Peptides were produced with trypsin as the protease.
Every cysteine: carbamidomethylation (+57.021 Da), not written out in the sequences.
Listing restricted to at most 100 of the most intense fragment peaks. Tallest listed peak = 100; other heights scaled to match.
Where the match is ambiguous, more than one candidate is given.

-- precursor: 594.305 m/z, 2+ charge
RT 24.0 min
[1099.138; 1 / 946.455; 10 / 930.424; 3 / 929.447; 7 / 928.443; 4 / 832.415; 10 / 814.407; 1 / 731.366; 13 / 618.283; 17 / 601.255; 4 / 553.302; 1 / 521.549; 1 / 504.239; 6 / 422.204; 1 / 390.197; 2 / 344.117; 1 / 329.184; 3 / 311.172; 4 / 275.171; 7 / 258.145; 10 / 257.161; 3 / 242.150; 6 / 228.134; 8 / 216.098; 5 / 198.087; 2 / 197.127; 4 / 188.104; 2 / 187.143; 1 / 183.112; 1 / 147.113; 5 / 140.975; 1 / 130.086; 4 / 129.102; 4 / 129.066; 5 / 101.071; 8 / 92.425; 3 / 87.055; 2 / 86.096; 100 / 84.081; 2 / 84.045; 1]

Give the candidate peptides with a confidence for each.
GALNTLNNDQK (99%)

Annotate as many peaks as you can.
86.096 (Imm-L/I) | 618.283 (y5) | 731.366 (y6) | 832.415 (y7) | 946.455 (y8) | 258.145 (y2-NH3) | 101.071 (a2) | 228.134 (LN internal) | 275.171 (y2) | 504.239 (y4) | 242.150 (b3) | 147.113 (y1) | 129.066 (b2) | 216.098 (NT internal) | 130.086 (y1-NH3) | 601.255 (y5-NH3) | 311.172 (LNT-H2O internal) | 129.102 (y1-H2O) | 928.443 (y8-H2O) | 329.184 (LNT internal) | 257.161 (y2-H2O) | 84.081 (Imm-K-NH3) | 390.197 (y3) | 188.104 (NT-CO internal) | 198.087 (NT-H2O internal) | 87.055 (Imm-N) | 344.117 (NND internal) | 84.045 (Imm-Q-NH3) | 553.302 (b6-NH3) | 814.407 (y7-H2O)

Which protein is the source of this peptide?
Outer membrane beta-barrel protein (HG562_01390, A0AAE7P9H2, Helicobacter pylori), residues 435 to 445; the same sequence is also encoded elsewhere (other genes: 2).